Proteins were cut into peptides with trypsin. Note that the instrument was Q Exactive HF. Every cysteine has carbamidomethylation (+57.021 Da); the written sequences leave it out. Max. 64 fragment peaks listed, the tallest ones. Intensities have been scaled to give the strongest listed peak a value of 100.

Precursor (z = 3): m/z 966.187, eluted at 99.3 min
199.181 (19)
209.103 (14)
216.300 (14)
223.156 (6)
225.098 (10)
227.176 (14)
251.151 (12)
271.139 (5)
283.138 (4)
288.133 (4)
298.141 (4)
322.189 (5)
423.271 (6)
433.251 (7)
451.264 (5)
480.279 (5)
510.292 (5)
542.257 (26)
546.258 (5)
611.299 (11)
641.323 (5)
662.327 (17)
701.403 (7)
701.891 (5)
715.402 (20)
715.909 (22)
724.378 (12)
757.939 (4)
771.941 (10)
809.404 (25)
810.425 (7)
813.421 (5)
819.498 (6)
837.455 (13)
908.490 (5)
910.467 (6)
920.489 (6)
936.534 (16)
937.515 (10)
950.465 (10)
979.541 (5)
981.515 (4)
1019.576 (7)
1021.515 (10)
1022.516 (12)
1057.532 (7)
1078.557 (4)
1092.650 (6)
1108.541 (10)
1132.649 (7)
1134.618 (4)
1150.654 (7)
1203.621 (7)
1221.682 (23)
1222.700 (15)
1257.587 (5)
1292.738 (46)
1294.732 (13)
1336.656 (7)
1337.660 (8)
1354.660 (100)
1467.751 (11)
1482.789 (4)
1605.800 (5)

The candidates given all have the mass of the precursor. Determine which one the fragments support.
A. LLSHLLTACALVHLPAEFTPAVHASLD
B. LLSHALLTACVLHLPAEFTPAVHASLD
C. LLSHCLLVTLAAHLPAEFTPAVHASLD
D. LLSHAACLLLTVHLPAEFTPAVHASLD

Select C (LLSHCLLVTLAAHLPAEFTPAVHASLD). The matched b and y ions number 13 for A, 13 for B, 19 for C and 14 for D.

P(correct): 0.99
Fragment matches: {"a2": 199.181, "AH internal": 209.103, "HL-CO internal": 223.156, "SH internal": 225.098, "b2": 227.176, "HL internal": 251.151, "PAE internal": 298.141, "AHL internal": 322.189, "a4": 423.271, "b4-H2O": 433.251, "b4": 451.264, "b9-H2O++": 510.292, "y5": 542.257, "PAEFT internal": 546.258, "b5": 611.299, "y6": 641.323, "b13++": 715.402, "b13++ M+1": 715.909, "b6": 724.378, "b14++": 771.941, "y8": 809.404, "b7": 837.455, "y9": 910.467, "b8": 936.534, "b9-H2O": 1019.576, "y10": 1057.532, "b10-H2O": 1132.649, "y22-H2O++": 1134.618, "b10": 1150.654, "b11": 1221.682, "y12": 1257.587, "b12": 1292.738, "y13-H2O": 1336.656, "y13-H2O M+1": 1337.660, "y13": 1354.660, "y14": 1467.751}